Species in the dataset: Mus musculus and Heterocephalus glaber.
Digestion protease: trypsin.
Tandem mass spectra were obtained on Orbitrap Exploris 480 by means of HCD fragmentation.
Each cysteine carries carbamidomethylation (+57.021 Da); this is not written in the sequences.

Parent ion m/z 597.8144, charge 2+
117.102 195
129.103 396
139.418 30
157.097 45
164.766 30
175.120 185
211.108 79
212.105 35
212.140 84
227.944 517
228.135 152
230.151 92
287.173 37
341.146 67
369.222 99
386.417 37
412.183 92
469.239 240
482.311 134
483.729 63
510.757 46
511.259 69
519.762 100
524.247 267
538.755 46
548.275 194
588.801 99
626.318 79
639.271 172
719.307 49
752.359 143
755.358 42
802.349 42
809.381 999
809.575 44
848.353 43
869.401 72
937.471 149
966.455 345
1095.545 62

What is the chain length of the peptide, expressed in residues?
A total of 11 residues.

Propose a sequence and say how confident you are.
VGTKGLDFSDR, 90%

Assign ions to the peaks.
[(175.120, "y1"), (524.247, "y4"), (639.271, "y5"), (752.359, "y6"), (809.381, "y7"), (937.471, "y8"), (469.239, "y8(2+)"), (519.762, "y9(2+)"), (1095.545, "y10"), (548.275, "y10(2+)"), (157.097, "b2"), (510.757, "b10(2+)"), (511.259, "y9-NH3(2+)"), (129.103, "a2"), (230.151, "a3"), (588.801, "precursor-H2O(2+)"), (287.173, "internal-GTK")]